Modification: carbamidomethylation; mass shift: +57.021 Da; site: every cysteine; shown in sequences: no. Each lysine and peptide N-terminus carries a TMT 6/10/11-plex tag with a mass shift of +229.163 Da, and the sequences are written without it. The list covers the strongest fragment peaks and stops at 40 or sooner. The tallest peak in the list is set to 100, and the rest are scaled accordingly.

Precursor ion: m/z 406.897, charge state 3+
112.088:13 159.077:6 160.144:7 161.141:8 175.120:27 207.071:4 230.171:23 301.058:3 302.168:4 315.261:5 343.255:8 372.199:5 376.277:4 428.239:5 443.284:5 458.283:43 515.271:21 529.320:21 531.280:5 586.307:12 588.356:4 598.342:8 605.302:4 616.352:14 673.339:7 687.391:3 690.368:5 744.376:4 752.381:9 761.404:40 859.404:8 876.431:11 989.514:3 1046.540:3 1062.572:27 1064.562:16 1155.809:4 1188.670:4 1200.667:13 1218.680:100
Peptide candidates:
1. IDASASNRR (99%)
Molecular formula: C46[13C]4H88N17[15N]O17
Calculated monoisotopic mass: 1217.6679 Da
Share of listed intensity explained: 77%
Bonds covered: 6 of 8
From protein: ABC-type transporter, periplasmic component: NitT family (H16_A0359, Q0KER1)
Order taken from the database: S6-R8
Fragment matches: {"175.12": "y1", "302.17": "y5++", "690.37": "y6", "761.40": "y7", "876.43": "y8", "343.26": "b1", "458.28": "b2", "529.32": "b3", "616.35": "b4", "687.39": "b5", "428.24": "y3-NH3", "515.27": "y4-NH3", "586.31": "y5-NH3", "673.34": "y6-NH3", "744.38": "y7-NH3", "372.20": "y7-H2O++", "859.40": "y8-NH3", "598.34": "b4-H2O", "315.26": "a1", "588.36": "a4", "1218.68": "p", "159.08": "int(AS)", "112.09": "Imm-R-NH3", "230.17": "cleaved tag"}

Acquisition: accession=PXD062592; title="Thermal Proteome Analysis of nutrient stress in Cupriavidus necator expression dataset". Taxonomy: Cupriavidus necator H16. Conditions of this sample: strain: H16; material: cells. Proteins were subjected to digestion with trypsin. Spectrometer: Q Exactive. Where isotope peaks gave a fragment's charge, it was converted to its singly charged m/z.